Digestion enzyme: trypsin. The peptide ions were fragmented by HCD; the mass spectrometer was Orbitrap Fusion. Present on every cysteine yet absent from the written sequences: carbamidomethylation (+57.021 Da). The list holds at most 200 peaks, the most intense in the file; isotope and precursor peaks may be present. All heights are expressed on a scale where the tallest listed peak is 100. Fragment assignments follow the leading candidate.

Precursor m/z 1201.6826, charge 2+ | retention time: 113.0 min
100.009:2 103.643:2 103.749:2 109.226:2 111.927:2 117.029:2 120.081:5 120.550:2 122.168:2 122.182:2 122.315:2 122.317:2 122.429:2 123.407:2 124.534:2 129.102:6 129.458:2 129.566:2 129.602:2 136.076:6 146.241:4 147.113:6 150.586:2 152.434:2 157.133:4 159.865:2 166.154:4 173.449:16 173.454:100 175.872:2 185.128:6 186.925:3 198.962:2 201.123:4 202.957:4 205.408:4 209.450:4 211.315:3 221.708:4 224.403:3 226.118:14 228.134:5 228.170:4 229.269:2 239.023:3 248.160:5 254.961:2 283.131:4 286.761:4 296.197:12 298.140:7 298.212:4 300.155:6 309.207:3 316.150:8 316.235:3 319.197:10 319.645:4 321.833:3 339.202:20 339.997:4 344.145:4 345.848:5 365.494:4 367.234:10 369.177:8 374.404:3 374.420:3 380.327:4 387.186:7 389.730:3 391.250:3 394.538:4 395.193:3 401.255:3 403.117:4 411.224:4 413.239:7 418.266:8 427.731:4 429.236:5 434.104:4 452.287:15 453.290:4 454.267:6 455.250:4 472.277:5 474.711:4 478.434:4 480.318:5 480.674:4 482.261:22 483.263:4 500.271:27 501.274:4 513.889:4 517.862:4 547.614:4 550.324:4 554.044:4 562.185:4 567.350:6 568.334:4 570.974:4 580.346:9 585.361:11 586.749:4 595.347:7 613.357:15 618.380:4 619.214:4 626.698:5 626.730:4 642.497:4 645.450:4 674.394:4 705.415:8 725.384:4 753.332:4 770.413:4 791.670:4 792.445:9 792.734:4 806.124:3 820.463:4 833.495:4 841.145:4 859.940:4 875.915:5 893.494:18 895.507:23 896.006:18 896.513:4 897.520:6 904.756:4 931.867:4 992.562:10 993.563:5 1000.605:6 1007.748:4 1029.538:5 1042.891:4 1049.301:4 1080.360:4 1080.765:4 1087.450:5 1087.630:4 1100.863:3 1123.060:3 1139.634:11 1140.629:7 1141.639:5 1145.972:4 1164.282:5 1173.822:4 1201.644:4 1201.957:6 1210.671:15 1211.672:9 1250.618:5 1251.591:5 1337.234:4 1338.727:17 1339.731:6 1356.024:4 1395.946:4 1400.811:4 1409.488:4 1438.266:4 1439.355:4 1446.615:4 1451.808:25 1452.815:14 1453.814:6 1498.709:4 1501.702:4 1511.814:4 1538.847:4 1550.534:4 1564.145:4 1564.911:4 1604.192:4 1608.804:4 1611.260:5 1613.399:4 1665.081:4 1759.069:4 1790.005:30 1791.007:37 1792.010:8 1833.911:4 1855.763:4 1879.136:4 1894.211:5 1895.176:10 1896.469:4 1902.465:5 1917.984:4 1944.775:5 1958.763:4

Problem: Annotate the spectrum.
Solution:
ion	m/z
y1 +K	147.113
y2 +T	248.160
y3 +A	319.197
y4 +V	418.266
y6 +SL	618.380
y7 +S	705.415
y8 +S	792.445
y9 +T	893.494
y10 +V	992.562
y11 +F	1139.634
y12 +A	1210.671
y13 +Q	1338.727
y14 +I	1451.808
y17 +PQI	1790.005
y17++	895.507
b2 +LA	185.128
b3 +L	298.212
b4 +D	413.239
b5 +S	500.271
b6 +L	613.357
y1-H2O	129.102
b5-H2O	482.261
b6-H2O	595.347
b8-H2O	820.463
a2	157.133
a5	472.277
a6	585.361
int. LDS-H2O	298.140
int. ALD	300.155
int. LDS	316.150
int. LPQ	339.202
int. ALDS	387.186
int. LDSL	429.236
int. LPQI	452.287
int. PQIIQ	580.346
immonium F	120.081
int. LPQI M+1	453.290
b5-H2O M+1	483.263
b5 M+1	501.274
y17++ M+1	896.006
y17++ M+2	896.513
y10 M+1	993.563
y11 M+1	1140.629
y11 M+2	1141.639
y12 M+1	1211.672
y13 M+1	1339.731
y14 M+1	1452.815
y14 M+2	1453.814
y17 M+1	1791.007
y17 M+2	1792.010

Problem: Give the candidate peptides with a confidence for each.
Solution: {"LALDSLPQIIQAFVTSSSLVATK": "99%"}

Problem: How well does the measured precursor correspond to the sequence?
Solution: The m/z should be 1201.6807 in theory, so the error is +1.6 ppm.